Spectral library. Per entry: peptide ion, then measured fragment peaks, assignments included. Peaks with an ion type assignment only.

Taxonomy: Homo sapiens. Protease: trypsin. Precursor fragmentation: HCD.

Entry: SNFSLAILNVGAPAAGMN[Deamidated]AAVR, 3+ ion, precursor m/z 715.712
958.480|1000 <y10>
479.743|910 <y10^2>
416.262|838 <y4>
120.081|605 <immonium F>
719.351|581 <y7>
175.119|460 <y1>
169.097|453 <internal-AP>
235.107|447 <internal-FS>
790.388|436 <y8>
531.291|423 <y5>
202.082|415 <b2>
141.102|337 <internal-AP-CO>
327.202|274 <internal-LNV>
240.134|249 <internal-APA>
861.423|218 <y9>
602.292|181 <b6-H2O>
228.134|179 <internal-LN>
349.152|100 <b3>
620.305|96 <b6>
214.117|85 <internal-NV>
Confidence: near certain

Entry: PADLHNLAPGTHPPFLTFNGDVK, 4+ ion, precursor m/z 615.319
324.658|1000 <b6^2>
813.917|613 <y15^2>
381.201|509 <b7^2>
617.827|430 <y11^2>
1234.646|387 <y11>
246.181|369 <y2>
110.072|325 <immonium H>
393.187|218 <internal-PGTH>
147.113|179 <y1>
648.307|171 <b6>
267.638|150 <b5^2>
534.267|149 <b5>
849.437|148 <y16^2>
832.432|140 <b8>
1137.590|136 <y10>
365.194|131 <internal-LHN>
120.081|127 <immonium F>
780.388|121 <y7>
416.720|121 <b8^2>
129.102|109 <y1-H2O>
284.125|103 <b3>
679.340|95 <y6>
130.086|83 <y1-NH3>
569.296|80 <y10^2>
532.273|77 <y5>
893.475|76 <y8>
805.406|71 <y15-NH3^2>
141.102|70 <a2>
Confidence: near certain

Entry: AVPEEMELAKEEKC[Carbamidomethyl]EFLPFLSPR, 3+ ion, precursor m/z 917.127
716.411|1000 <y6>
860.424|695 <y21^3>
143.118|480 <a2>
356.146|243 <internal-PEE>
227.103|241 <internal-PE>
1290.132|223 <y21^2>
829.495|177 <y7>
1177.585|168 <y19^2 13C>
171.113|160 <b2>
976.563|139 <y8>
199.108|134 <internal-PE-CO>
616.229|121 <internal-PEEME>
926.481|112 <y15^2 13C>
983.023|103 <y16^2 13C>
1112.563|94 <y18^2>
1177.085|94 <y19^2>
1242.107|92 <y20^2 13C>
729.313|91 <internal-PEEMEL>
1047.545|91 <y17^2 13C>
358.708|90 <y6^2>
925.980|87 <y15^2>
1265.638|87 <y10>
1105.607|82 <y9>
487.187|81 <internal-PEEM>
359.204|80 <y3>
982.521|78 <y16^2>
890.461|76 <y14^2>
1047.042|63 <y17^2>
1241.609|52 <y20^2>
Confidence: near certain